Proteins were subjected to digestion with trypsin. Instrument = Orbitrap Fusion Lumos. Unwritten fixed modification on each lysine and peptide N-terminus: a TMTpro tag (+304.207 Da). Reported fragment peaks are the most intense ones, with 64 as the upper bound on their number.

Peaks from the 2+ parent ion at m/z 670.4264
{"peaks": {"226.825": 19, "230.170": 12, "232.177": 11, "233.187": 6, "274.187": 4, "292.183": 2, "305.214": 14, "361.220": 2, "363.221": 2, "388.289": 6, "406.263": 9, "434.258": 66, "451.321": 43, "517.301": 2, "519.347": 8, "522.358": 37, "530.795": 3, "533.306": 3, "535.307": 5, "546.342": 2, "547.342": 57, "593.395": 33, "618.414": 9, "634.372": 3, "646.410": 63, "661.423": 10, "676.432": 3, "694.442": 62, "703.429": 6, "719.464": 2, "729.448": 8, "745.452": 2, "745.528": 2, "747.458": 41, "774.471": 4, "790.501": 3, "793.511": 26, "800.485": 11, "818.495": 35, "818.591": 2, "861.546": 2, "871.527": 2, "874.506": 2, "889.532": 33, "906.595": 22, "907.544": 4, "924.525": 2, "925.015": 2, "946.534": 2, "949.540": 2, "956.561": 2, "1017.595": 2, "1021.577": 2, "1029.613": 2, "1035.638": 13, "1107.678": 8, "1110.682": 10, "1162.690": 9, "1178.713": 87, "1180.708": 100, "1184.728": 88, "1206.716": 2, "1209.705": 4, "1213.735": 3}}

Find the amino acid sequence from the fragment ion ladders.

Precursor (2+) at m/z 670.4264: neutral mass 1338.838 Da.

From the C-terminus, the y series, with water plus one proton (19.018) as its origin:
y1 451.321: +432.303 = K(+304.21)
y2 522.358: +71.037 = A
y3 593.395: +71.037 = A
y4 694.442: +101.047 = T
y5 793.511: +99.069 = V
y6 906.595: +113.084 = L/I
Remaining mass between the last y ion and MH+: 433.25 = E with the terminal +304.21

The b series goes from the N-terminus, and its starting value is a proton (1.007):
b1 434.258: +433.251 = E with the terminal +304.21
b2 547.342: +113.084 = L/I
b3 646.410: +99.068 = V
b4 747.458: +101.048 = T
b5 818.495: +71.037 = A
b6 889.532: +71.037 = A
Going from the last b ion to the whole peptide (MH+ minus water): 432.30 = K(+304.21)

For the matched peptide, ELVTAAK, the calculated mass is 1338.837 Da. These steps cannot tell L from I.

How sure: 99%
Assigned peaks: 305.21: whole tag; 406.26: a1; 434.26: b1; 451.32: y1; 519.35: a2; 522.36: y2; 547.34: b2; 593.40: y3; 618.41: a3; 646.41: b3; 661.42: parent-H2O 2+; 676.43: y4-H2O; 694.44: y4; 719.46: a4; 729.45: b4-H2O; 747.46: b4; 790.50: a5; 793.51: y5; 800.49: b5-H2O; 818.50: b5; 871.53: b6-H2O; 889.53: b6; 906.60: y6